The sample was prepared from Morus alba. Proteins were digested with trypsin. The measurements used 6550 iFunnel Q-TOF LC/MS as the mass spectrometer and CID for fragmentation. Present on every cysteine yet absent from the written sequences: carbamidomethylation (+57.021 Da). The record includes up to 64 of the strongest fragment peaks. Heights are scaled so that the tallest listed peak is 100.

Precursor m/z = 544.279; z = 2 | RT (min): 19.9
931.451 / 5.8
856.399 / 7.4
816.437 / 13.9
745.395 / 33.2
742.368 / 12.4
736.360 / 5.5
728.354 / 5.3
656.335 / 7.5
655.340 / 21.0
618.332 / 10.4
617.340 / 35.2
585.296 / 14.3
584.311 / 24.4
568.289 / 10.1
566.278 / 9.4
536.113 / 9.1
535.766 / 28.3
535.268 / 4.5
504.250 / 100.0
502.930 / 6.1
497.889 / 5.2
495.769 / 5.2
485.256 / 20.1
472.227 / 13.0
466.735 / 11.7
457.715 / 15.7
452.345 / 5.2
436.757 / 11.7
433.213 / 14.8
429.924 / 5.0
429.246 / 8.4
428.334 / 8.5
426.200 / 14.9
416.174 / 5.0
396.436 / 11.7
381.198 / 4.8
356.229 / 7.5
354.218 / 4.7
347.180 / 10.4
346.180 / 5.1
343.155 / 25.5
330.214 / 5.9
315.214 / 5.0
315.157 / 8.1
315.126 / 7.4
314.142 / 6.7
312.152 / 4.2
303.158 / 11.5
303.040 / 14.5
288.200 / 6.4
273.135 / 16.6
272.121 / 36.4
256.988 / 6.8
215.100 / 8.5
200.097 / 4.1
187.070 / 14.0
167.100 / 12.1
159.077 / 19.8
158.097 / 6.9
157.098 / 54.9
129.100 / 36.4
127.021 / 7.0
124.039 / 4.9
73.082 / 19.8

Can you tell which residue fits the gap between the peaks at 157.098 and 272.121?
Here the gap is 115.023, a match for aspartate (D) with its residue mass of 115.027.

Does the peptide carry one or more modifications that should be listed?
None to report.

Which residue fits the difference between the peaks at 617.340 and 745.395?
The match is glutamine (Q): gap 128.055, residue mass 128.059.

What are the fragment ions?
mz,ion
346.180,y4
433.213,y5 +S
504.250,y6 +A
617.340,y7 +I
745.395,y8 +Q
816.437,y9 +A
931.451,y10 +D
157.098,b2 +GV
272.121,b3 +D
343.155,b4 +A
584.311,b6 +QI
655.340,b7 +A
742.368,b8 +S
856.399,b10 +GG
728.354,y8-NH3
457.715,y10-NH3(2+)
535.268,prec-H2O(2+)
535.766,prec-NH3(2+)
159.077,internal-AS
187.070,internal-DA
215.100,internal-VD

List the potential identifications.
GVDAQIASGGGR, 99%

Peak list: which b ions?
b2, b3, b4, b6, b7, b8 and b10.